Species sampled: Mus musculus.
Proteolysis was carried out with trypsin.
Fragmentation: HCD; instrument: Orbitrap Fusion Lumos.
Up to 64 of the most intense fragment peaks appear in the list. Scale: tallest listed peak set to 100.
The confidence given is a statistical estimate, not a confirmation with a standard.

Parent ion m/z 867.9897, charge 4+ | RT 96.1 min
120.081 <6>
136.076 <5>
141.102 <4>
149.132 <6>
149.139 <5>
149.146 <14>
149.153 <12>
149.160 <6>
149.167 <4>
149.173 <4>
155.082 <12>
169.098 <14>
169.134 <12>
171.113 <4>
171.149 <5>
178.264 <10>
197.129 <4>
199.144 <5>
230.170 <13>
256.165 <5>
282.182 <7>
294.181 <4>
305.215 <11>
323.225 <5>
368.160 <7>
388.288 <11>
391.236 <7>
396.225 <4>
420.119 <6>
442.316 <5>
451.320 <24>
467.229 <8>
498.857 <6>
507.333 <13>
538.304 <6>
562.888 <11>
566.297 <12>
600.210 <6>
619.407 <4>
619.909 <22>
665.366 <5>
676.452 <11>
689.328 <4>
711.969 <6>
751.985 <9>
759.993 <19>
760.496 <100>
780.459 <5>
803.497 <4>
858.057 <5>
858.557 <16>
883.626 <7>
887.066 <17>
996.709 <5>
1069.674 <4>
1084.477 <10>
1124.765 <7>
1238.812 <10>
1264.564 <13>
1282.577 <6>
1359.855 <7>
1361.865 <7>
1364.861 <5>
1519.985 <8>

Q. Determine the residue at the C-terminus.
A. K = lysine.

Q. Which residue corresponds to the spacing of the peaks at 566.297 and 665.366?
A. They sit 99.069 apart, and that matches valine (V) (residue mass 99.068).

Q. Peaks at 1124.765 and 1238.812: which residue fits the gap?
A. A residue mass of 114.043, that of asparagine (N), matches the observed gap of 114.047.

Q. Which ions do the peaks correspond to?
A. 451.32 = y(1)+, 883.63 = y(2)+, 442.32 = y(2)++, 996.71 = y(3)+, 498.86 = y(3)++, 1124.77 = y(5)+, 562.89 = y(5)++, 1238.81 = y(6)+, 619.91 = y(6)++, 676.45 = y(7)++, 711.97 = y(8)++, 1519.99 = y(9)+, 760.50 = y(9)++, 507.33 = y(9)+++, 858.56 = y(11)++, 887.07 = y(12)++, 199.14 = b(2)+, 256.17 = b(3)+, 566.30 = b(5)+, 665.37 = b(6)+, 1084.48 = b(10)+, 1282.58 = b(12)+, 751.99 = y(9)-NH3++, 1264.56 = b(12)-H2O+, 171.15 = a(2)+, 538.30 = a(5)+, 141.10 = internal PA-CO, 155.08 = internal GP, 169.10 = internal PA, 169.13 = internal PV-CO, 171.11 = internal GI, 197.13 = internal PV, 282.18 = internal PAI, 294.18 = internal PVP, 368.16 = internal GYF, 396.23 = internal PAIN, 420.12 = internal SGC(cam)D, 467.23 = internal VGYF, 120.08 = immonium F, 136.08 = immonium Y, 305.22 = whole tag

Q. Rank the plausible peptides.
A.
* VVGYFVSGC(cam)DPTIMGIGPVPAINGALK(tmtpro)K(tmtpro), 0.99

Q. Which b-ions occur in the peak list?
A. b2, b3, b5, b6, b10 and b12.

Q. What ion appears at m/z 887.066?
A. The ion y(12)++ gives the peak at m/z 887.066; it corresponds to the last 12 residues (GPVPAINGALKK), charge 2+.